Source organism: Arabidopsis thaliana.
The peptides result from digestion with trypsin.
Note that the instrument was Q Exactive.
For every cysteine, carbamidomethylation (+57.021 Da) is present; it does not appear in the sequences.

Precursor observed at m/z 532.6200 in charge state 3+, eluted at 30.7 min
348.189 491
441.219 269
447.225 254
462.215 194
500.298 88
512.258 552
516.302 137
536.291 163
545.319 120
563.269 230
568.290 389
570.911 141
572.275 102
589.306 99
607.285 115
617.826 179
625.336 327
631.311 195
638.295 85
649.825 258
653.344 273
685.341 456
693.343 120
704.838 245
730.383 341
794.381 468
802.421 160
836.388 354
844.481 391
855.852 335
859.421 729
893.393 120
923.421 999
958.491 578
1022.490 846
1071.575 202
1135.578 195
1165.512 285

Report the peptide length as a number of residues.
13 residues.

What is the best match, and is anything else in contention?
LLAYLVETEM(+15.99)NKR (very high)

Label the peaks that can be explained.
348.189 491 LAY internal
441.219 269 ?
447.225 254 ?
462.215 194 y7 2+
500.298 88 ?
512.258 552 ?
516.302 137 ?
536.291 163 y9-CH4SO 2+
545.319 120 ?
563.269 230 ?
568.290 389 y9 2+
570.911 141 ?
572.275 102 ?
589.306 99 ?
607.285 115 ?
617.826 179 y10-CH4SO 2+
625.336 327 ?
631.311 195 ?
638.295 85 ?
649.825 258 y10 2+
653.344 273 y11-CH4SO 2+
685.341 456 y11 2+
693.343 120 ?
704.838 245 ?
730.383 341 y6-CH4SO
794.381 468 y6
802.421 160 ?
836.388 354 ?
844.481 391 ?
855.852 335 ?
859.421 729 y7-CH4SO
893.393 120 ?
923.421 999 y7
958.491 578 y8-CH4SO
1022.490 846 y8
1071.575 202 y9-CH4SO
1135.578 195 y9
1165.512 285 ?
Probable second peptide in the scan: HRGPDWSGLHCYEDCYLAHER/5 at m/z 532.43, with y3 441.219, y4 512.258, b5 563.269, y5 625.336, b8 893.393